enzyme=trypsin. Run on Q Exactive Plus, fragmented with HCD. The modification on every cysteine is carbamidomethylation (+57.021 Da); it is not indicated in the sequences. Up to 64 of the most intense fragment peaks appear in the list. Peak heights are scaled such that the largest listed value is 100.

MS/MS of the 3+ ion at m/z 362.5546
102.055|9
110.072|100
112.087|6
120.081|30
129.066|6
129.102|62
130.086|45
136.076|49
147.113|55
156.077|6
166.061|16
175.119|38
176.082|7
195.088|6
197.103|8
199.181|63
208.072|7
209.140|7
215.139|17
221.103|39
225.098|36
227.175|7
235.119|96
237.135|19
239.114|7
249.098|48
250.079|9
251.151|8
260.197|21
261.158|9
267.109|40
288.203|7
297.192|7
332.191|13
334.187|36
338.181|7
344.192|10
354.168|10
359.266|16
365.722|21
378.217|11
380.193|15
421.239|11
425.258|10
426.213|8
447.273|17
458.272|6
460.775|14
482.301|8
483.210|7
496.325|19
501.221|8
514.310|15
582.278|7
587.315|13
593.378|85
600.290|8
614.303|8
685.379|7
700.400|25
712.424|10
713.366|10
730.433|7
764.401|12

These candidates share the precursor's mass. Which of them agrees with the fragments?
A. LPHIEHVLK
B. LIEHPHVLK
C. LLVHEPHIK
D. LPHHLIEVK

B (LIEHPHVLK). Matches among the b and y ions: 4 for A, 9 for B, 3 for C and 1 for D.

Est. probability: 99%
What each peak is: {"y1": 147.113, "y2": 260.197, "y3": 359.266, "y4": 496.325, "y5": 593.378, "y5++": 297.192, "y6": 730.433, "y6++": 365.722, "b2": 227.175, "y1-H2O": 129.102, "y1-NH3": 130.086, "y7-H2O++": 421.239, "a2": 199.181, "int. PHV": 334.187, "int. IEH": 380.193, "int. PHVL": 447.273, "int. EHPH": 501.221, "immonium E": 102.055, "immonium H": 110.072}